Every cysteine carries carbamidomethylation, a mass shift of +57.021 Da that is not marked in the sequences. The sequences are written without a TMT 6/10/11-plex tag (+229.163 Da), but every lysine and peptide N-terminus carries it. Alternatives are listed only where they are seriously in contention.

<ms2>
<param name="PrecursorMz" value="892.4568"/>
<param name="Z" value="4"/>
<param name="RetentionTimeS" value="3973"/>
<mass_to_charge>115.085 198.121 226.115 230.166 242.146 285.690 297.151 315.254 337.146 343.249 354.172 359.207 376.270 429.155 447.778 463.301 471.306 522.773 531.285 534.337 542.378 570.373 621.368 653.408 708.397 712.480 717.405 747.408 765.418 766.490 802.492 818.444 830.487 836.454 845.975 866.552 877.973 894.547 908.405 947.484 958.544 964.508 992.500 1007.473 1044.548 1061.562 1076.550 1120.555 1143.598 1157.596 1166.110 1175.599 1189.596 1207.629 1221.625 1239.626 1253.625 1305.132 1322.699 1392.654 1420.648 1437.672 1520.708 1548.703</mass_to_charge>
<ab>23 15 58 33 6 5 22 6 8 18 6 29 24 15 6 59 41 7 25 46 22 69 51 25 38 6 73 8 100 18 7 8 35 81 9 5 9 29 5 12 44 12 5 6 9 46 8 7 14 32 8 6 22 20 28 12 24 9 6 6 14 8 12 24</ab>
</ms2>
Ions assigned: 376.27 = y1 +K; 463.30 = y2 +S; 534.34 = y3 +A; 621.37 = y4 +S; 708.40 = y5 +S; 765.42 = y6 +G; 836.45 = y7 +A; 964.51 = y8 +Q; 1061.56 = y9 +P; 531.29 = y9^2; 1305.13 = y23^2; 343.25 = b1 +L; 471.31 = b2 +Q; 570.37 = b3 +V; 717.41 = b4 +M[+15.9949]; 830.49 = b5 +I; 958.54 = b6 +Q; 877.97 = b13^2; 1076.55 = b17^2; 1189.60 = b19^2 +PE; 1253.63 = b20^2 +Q; 747.41 = y6-18; 818.44 = y7-18; 947.48 = y8-17; 522.77 = y9-17^2; 653.41 = b4-64; 766.49 = b5-64; 894.55 = b6-64; 1322.70 = b10-64; 315.25 = a1; 542.38 = a3; 802.49 = a5; 198.12 = QP-28 internal; 226.12 = QP internal; 242.15 = IQ internal; 297.15 = PQA internal; 354.17 = QPQ internal; 429.16 = PSED internal; 230.17 = tag ion
Proposed peptide: LQVM[+15.9949]IQPSEDIVRPENGPEQPQAGSSASK (confidence 0.99)
Chemical formula: C146[13C]8H254N40[15N]2O52S | Calculated monoisotopic mass: 3565.8452 Da | Precursor mass error: -13.2 ppm | Intensity explained: 79% | Cleavages seen: 18 of 28 | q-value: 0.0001 | Organism: Mus musculus | Neutral mass: 3565.798 Da | Order not shown by the fragments: P7-R13, P14-G17, P18-E19

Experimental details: Taxonomy: Mus musculus. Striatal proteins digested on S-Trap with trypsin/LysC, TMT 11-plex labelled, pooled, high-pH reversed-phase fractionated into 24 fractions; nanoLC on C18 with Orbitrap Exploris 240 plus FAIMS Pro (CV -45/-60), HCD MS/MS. Conditions of this sample: run type: fraction series; material: striatum; mixed conditions: vehicle + L-dopa and sitagliptin + L-dopa; fraction: fraction 01. Enzyme used for proteolysis: trypsin. MS/MS on Orbitrap Exploris 240, fragmentation by HCD.